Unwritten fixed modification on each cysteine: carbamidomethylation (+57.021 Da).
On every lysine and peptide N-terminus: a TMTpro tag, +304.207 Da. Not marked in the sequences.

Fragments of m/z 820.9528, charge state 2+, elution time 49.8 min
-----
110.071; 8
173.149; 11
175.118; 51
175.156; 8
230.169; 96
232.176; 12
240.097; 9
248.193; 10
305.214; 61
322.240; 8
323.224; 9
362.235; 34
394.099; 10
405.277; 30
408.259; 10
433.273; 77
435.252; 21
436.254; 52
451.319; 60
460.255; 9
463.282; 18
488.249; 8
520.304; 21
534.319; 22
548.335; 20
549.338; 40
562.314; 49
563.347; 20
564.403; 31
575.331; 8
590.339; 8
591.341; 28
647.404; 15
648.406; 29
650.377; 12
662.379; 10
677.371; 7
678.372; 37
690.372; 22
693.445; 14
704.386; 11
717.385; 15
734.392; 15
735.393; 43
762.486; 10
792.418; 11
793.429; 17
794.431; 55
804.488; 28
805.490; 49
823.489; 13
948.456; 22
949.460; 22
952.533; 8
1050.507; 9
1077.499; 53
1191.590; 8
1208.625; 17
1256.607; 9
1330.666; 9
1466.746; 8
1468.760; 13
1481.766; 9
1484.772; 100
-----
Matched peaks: {"451.319": "y1", "564.403": "y2", "693.445": "y3", "1208.625": "y7", "433.273": "b1", "562.314": "b2", "690.372": "b3", "948.456": "b5", "1077.499": "b6", "405.277": "a1", "534.319": "a2", "662.379": "a3", "305.214": "whole tag", "949.460": "b5+i"}
Best match: QEQEEELK - 0.99
PTMs: only the fixed ones | Theoretical neutral mass: 1639.8914 Da | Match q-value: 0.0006 | Source protein: DnaJ homolog subfamily C member 25 (Dnajc25, A2ALW5) | Taxon: Mus musculus | Neutral mass: 1639.891 Da | Order taken from the database: none

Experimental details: This sample is of Mus musculus origin. Conditions of this sample: material: chondrocytes; extract: total protein (unenriched); fraction: 10. The peptides come from proteins digested with trypsin. The instrument used was Orbitrap Fusion Lumos.